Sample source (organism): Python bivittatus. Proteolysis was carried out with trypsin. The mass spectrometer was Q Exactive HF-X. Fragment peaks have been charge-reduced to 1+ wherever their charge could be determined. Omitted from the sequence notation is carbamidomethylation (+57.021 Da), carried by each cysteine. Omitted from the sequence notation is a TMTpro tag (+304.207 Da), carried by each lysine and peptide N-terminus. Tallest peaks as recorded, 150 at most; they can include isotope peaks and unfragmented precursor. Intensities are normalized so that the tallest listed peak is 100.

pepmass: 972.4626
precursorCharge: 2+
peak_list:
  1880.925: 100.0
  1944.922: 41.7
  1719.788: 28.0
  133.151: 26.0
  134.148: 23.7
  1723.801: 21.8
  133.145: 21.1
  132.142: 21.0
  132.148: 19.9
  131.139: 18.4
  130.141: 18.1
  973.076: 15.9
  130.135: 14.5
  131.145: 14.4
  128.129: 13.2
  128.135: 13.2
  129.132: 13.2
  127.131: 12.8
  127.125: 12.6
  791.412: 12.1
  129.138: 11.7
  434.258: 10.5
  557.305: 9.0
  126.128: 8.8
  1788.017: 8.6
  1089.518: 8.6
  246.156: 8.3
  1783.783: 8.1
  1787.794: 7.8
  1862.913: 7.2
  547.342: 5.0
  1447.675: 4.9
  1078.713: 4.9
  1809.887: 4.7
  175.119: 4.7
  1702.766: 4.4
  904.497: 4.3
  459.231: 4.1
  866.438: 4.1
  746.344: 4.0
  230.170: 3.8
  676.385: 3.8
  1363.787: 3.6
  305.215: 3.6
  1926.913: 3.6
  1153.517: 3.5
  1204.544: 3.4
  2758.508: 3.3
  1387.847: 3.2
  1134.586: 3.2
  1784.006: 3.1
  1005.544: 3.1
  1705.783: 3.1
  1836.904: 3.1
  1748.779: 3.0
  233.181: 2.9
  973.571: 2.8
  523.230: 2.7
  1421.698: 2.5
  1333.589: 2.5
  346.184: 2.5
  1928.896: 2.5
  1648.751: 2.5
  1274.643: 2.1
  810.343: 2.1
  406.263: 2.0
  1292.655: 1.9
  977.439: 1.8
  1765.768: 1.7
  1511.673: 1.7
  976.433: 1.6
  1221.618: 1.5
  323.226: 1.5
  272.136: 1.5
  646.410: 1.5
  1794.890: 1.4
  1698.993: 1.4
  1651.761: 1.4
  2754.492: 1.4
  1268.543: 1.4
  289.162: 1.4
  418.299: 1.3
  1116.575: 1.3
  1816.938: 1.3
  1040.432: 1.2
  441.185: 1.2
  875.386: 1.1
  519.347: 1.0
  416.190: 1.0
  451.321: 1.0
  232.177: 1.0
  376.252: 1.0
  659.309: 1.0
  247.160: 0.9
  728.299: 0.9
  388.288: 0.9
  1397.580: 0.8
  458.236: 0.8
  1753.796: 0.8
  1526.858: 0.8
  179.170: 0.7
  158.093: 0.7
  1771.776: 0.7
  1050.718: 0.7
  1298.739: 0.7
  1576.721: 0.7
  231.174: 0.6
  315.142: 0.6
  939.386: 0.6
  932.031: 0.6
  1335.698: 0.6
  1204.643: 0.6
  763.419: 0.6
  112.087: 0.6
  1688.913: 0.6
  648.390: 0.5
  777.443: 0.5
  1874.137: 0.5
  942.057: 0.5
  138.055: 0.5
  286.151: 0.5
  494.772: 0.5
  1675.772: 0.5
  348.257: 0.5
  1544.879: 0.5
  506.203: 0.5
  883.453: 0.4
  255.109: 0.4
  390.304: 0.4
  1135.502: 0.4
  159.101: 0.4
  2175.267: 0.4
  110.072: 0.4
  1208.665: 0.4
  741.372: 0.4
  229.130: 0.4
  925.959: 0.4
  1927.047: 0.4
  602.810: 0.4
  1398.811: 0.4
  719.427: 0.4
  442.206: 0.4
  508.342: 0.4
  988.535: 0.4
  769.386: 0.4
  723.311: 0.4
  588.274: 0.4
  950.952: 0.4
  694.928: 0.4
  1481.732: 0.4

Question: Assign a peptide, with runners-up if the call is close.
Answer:
- ELEDITESAESM[Oxidation]NR | near certain, 99%

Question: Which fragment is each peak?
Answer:
112.087,imm. R-NH3
126.128,tag reporter
127.125,tag reporter
127.131,tag reporter
128.129,tag reporter
128.135,tag reporter
129.132,tag reporter
129.138,tag reporter
130.135,tag reporter
130.141,tag reporter
131.139,tag reporter
131.145,tag reporter
132.142,tag reporter
132.148,tag reporter
133.145,tag reporter
133.151,tag reporter
134.148,tag reporter
158.093,y1-NH3
175.119,y1
272.136,y2-NH3
289.162,y2
305.215,intact tag
406.263,a1
434.258,b1
459.231,y4-CH4SO
506.203,y4-NH3
519.347,a2
523.230,y4
547.342,b2
588.274,y5-CH4SO
648.390,a3
659.309,y6-CH4SO
676.385,b3
723.311,y6
746.344,y7-CH4SO
763.419,a4
791.412,b4
810.343,y7
875.386,y8-CH4SO
904.497,b5
939.386,y8
976.433,y9-CH4SO
977.439,y9-CH4SO M+1
1005.544,b6
1040.432,y9
1089.518,y10-CH4SO
1116.575,b7-H2O
1134.586,b7
1135.502,y10-H2O
1153.517,y10
1204.544,y11-CH4SO
1221.618,b8
1268.543,y11
1274.643,b9-H2O
1292.655,b9
1333.589,y12-CH4SO
1397.580,y12
1421.698,b10

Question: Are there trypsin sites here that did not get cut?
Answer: None present.